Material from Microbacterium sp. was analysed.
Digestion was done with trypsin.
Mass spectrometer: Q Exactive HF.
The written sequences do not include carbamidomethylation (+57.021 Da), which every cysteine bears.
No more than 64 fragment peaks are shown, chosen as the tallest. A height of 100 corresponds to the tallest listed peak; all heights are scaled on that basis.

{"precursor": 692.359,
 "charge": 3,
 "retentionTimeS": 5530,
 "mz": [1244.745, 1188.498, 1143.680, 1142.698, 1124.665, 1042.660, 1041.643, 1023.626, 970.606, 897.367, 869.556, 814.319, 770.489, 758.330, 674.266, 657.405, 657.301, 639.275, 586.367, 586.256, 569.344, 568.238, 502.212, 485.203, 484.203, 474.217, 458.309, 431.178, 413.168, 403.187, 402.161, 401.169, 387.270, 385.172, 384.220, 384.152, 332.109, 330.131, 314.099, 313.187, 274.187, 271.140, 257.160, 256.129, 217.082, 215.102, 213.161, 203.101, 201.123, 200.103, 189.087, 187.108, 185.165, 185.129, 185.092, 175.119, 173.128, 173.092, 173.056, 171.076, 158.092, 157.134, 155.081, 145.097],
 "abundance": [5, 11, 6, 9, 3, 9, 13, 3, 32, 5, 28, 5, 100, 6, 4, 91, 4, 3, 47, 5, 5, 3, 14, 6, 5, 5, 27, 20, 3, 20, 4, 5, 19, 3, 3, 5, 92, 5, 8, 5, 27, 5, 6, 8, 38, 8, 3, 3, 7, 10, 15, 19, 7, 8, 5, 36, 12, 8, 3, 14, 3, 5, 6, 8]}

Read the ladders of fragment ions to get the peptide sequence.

With a charge of 3+, the precursor at m/z 692.359 amounts to 2074.055 Da as a neutral molecule.

The y ions, taken from the C-terminus, build up from water plus a proton (19.018):
y1 175.119: +156.101 = R
y2 274.187: +99.068 = V
y3 387.270: +113.083 = L/I
y4 458.309: +71.039 = A
y5 586.367: +128.058 = Q
y6 657.405: +71.038 = A
y7 770.489: +113.084 = L/I
y8 869.556: +99.067 = V
y9 970.606: +101.050 = T
y10 1041.643: +71.037 = A
y11 1142.698: +101.055 = T
Interval from the last y ion to the full peptide (MH+): 932.36 = a stretch that the mass alone does not identify

Stepping through the b ions from the N-terminus, beginning from a proton (1.007):
b2 217.082: +216.075 = maybe D + T, or E + S; order not shown
b3 332.109: +115.027 = D
b4 431.178: +99.069 = V
b5 502.212: +71.034 = A
b7 674.266: +172.054 = maybe D + G; order not shown

Given the precursor mass, the b ion at 674.266 and the y ion at 1142.698 break bonds that are 259.11 apart: maybe C(+57.02) + V, or M + Q; order not shown

Combined: [216.075]DVA[172.054][259.11]TATVLAQALVR. These steps give only the mass of each gap. Any L could be I.

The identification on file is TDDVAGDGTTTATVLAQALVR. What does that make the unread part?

The gap of 216.075 is TD, calculated 216.075.
The gap of 172.054 is GD, calculated 172.048.
The gap of 259.11 is GTT, calculated 259.117.
The whole peptide comes to 2074.054 Da, against 2074.055 measured.

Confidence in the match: secure
Matched peaks: 145.097 internal-TA-CO, 155.081 internal-TA-H2O, 157.134 internal-LA-CO, 158.092 y1-NH3+, 173.056 internal-GD, 173.092 internal-TA, 173.128 internal-TV-CO, 175.119 y1+, 185.092 internal-TT-H2O, 185.129 internal-LA, 185.165 internal-VL-CO, 187.108 internal-DV-CO, 189.087 a2+, 200.103 internal-AQ, 201.123 internal-TV, 203.101 internal-TT, 213.161 internal-VL, 215.102 internal-DV, 217.082 b2+, 257.160 y2-NH3+, 271.140 internal-AQA, 274.187 y2+, 313.187 internal-LAQ, 314.099 b3-H2O+, 330.131 internal-DDV, 332.109 b3+, 387.270 y3+, 401.169 internal-DDVA, 413.168 b4-H2O+, 431.178 b4+, 458.309 y4+, 474.217 a5+, 484.203 b5-H2O+, 502.212 b5+, 569.344 y5-NH3+, 586.367 y5+, 657.405 y6+, 674.266 b7+, 770.489 y7+, 814.319 b9-H2O+, 869.556 y8+, 970.606 y9+, 1023.626 y10-H2O+, 1041.643 y10+, 1142.698 y11+, 1188.498 b13-H2O+